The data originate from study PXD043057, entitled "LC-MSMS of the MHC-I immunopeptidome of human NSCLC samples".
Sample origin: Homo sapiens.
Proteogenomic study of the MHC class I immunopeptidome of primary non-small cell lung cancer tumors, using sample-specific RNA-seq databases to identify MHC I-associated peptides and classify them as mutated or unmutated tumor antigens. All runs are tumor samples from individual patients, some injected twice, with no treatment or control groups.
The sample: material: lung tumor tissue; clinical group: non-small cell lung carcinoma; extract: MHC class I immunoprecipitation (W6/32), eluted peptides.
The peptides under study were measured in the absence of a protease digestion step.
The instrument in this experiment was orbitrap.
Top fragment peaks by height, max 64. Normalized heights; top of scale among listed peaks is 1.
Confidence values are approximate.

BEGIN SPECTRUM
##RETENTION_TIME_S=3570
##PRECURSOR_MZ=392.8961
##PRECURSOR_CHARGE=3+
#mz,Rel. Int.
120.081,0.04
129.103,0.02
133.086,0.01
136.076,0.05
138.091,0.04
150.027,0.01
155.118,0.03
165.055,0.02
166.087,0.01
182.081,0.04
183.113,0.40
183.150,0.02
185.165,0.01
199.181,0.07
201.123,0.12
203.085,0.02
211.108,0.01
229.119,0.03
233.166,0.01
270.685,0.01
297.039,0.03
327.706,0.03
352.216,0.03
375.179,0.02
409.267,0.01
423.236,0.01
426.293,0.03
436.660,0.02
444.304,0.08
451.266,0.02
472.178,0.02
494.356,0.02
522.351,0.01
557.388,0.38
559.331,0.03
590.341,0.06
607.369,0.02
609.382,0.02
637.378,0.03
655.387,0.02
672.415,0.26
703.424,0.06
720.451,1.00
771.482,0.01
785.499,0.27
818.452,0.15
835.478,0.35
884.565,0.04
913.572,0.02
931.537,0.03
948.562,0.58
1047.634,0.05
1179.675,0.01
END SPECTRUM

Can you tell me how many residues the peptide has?
Number of residues: 9.

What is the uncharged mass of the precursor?
That works out to 1175.666 Da: (m/z − 1.00728) × 3.

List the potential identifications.
EVLDLRRLY
Probability correct: 99%

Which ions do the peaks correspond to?
y1+ = 182.081, y3+ = 451.266, y4+ = 607.369, y5+ = 720.451, y6+ = 835.478, y7+ = 948.562, y8+ = 1047.634, b2+ = 229.119, y4-NH3+ = 590.341, y5-NH3+ = 703.424, y5-NH3++ = 352.216, y6-NH3+ = 818.452, y7-NH3+ = 931.537, b2-H2O+ = 211.108, a2+ = 201.123, int LRR = 426.293, imm(Y) = 136.076

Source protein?
DNA-directed RNA polymerase I subunit RPA1 (POLR1A, O95602), residues 1593 to 1601.

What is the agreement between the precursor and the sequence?
The deviation from the calculated m/z of 392.8960 is +0.2 ppm.